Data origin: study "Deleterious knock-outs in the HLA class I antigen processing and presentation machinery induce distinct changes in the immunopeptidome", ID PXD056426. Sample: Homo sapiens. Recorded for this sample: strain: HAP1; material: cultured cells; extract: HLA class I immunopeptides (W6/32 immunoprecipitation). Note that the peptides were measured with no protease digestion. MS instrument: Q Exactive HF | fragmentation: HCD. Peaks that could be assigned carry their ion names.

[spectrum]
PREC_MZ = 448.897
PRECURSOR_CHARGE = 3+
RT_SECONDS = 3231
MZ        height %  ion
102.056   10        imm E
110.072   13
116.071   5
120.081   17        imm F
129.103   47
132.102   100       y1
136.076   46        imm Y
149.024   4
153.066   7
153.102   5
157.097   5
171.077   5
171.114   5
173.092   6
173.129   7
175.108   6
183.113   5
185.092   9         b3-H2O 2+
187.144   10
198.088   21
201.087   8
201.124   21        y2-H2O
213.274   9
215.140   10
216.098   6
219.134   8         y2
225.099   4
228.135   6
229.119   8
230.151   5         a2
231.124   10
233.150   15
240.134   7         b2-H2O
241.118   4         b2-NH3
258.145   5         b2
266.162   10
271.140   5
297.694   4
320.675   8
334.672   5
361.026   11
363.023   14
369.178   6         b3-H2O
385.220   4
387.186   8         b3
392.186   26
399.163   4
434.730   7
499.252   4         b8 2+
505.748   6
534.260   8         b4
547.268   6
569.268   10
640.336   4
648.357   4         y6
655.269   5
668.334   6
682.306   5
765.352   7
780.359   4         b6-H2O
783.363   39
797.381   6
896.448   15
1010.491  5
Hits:
- KEEFYTKAESL - 0.99
PTMs: none
Molecular formula: C61H93N13O21
Theoretical neutral mass: 1343.6609 Da
Protein: Structural maintenance of chromosomes protein 1A (SMC1A, Q14683)
Residues: 1190-1200
Precursor neutral mass: 1343.669 Da